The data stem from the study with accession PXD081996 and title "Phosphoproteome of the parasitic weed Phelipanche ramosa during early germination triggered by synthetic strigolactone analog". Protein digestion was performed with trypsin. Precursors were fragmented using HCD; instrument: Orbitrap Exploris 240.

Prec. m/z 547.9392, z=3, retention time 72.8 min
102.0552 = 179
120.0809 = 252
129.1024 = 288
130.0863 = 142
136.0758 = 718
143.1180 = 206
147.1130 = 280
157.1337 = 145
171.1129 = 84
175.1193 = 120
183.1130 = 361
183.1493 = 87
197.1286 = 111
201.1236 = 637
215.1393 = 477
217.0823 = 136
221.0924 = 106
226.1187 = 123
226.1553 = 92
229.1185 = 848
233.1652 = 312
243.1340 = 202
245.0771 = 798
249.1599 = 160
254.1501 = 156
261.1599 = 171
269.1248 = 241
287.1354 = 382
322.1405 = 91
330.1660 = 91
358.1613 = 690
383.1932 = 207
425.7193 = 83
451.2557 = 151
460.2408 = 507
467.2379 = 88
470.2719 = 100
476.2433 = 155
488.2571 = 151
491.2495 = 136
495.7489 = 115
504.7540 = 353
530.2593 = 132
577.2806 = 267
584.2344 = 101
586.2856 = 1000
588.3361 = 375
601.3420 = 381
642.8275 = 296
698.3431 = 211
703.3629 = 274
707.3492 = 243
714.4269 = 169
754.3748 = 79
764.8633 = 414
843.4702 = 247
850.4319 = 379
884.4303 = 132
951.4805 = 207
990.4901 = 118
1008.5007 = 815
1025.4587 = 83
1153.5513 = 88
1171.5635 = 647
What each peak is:
| m/z | ion |
|---|---|
| 147.1130 | y1 +K |
| 460.2408 | y4 +PSQ[Deamidated] |
| 588.3361 | y5 +K |
| 703.3629 | y6 +D |
| 850.4319 | y7 +F |
| 425.7193 | y7++ |
| 951.4805 | y8 +T |
| 476.2433 | y8++ |
| 1008.5007 | y9 +G |
| 504.7540 | y9++ |
| 1171.5635 | y10 +Y |
| 586.2856 | y10++ |
| 642.8275 | y11++ +I |
| 707.3492 | y12++ +E |
| 764.8633 | y13++ +D |
| 229.1185 | b2 +LD |
| 358.1613 | b3 +E |
| 129.1024 | y1-H2O |
| 130.0863 | y1-NH3 |
| 467.2379 | y8-H2O++ |
| 990.4901 | y9-H2O |
| 495.7489 | y9-H2O++ |
| 1153.5513 | y10-H2O |
| 577.2806 | y10-H2O++ |
| 698.3431 | y12-H2O++ |
| 201.1236 | a2 |
| 330.1660 | a3 |
| 215.1393 | EI-CO internal |
| 217.0823 | SQ[Deamidated] internal |
| 221.0924 | YG internal |
| 226.1553 | KP internal |
| 243.1340 | EI internal |
| 245.0771 | DE internal |
| 322.1405 | YGT internal |
| 102.0552 | E immonium |
| 120.0809 | F immonium |
| 136.0758 | Y immonium |
Putative IDs:
1) LDEIYGTFDKPSQ[Deamidated]K | strong, 95%
Modifications: deamidation on Q13; Molecular formula: C74H112N16O26; Error: +1.5 ppm; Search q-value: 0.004; Neutral mass: 1640.796 Da; Order taken from the database: P11-Q13